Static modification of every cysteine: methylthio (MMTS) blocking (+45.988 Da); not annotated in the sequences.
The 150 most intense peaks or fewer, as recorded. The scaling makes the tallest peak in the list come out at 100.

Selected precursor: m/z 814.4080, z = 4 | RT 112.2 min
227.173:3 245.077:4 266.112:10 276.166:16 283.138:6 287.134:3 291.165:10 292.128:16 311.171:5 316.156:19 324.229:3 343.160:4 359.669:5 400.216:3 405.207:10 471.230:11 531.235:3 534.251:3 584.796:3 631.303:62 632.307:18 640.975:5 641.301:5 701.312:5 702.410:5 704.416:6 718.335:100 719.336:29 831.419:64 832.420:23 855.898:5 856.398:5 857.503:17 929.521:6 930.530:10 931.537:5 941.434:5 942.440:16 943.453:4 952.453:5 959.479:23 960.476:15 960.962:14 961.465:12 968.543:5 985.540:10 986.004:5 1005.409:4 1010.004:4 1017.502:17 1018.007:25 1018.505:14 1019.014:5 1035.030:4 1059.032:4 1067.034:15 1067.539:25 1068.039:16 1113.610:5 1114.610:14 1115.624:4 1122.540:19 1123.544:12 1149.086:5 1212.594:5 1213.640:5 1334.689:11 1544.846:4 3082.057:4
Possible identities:
  NPAPMHGHVILGSDHM[Oxidation]PILVYQISPEETR | very likely
Mods: oxidation on M16 | Formula: C143H224N40O43S2 | Calculated mass: 3253.6012 Da | Explained intensity: 81% | Backbone bonds with an ion: 13 of 28 | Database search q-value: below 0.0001 | From protein: Squalene epoxidase ERG1 (ERG1, P32476) | Measured neutral mass: 3253.603 Da | Residues whose order the peaks leave open: N1-A3, P4-V9, I10-M16, P17-I18, T28-R29
Assigned peaks: 276.166 y2; 405.207 y3; 534.251 y4; 631.303 y5; 316.156 y5²⁺; 718.335 y6; 359.669 y6²⁺; 831.419 y7; 959.479 y8; 1122.540 y9; 1334.689 y11; 1544.846 y13; 283.138 b3; 941.434 b9; 471.230 b9²⁺; 855.898 b16²⁺; 960.962 b18²⁺; 640.975 b18³⁺; 1017.502 b19²⁺; 1067.034 b20²⁺; 1212.594 b22²⁺; 701.312 y6-NH3; 942.440 y8-NH3; 1149.086 y20-NH3²⁺; 266.112 b3-NH3; 952.453 b18-NH3²⁺; 227.173 int IL; 292.128 int YQ; 324.229 int PIL; 632.307 y5 13C; 719.336 y6 13C; 832.420 y7 13C; 856.398 b16²⁺ 13C; 960.476 y8 13C; 961.465 b18²⁺ 13C; 1018.007 b19²⁺ 13C; 1018.505 b19²⁺ 13C2; 1019.014 b19²⁺ 13C3; 1067.539 b20²⁺ 13C; 1068.039 b20²⁺ 13C2; 1123.544 y9 13C

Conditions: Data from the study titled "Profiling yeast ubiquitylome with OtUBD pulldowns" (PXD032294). The sample under study is from Saccharomyces cerevisiae. Recorded for this sample: material: whole cell lysate, affinity pulldown eluate; medium: YPD; time: mid-exponential phase. Enzyme used for proteolysis: trypsin. The experiment used Q Exactive as its mass spectrometer.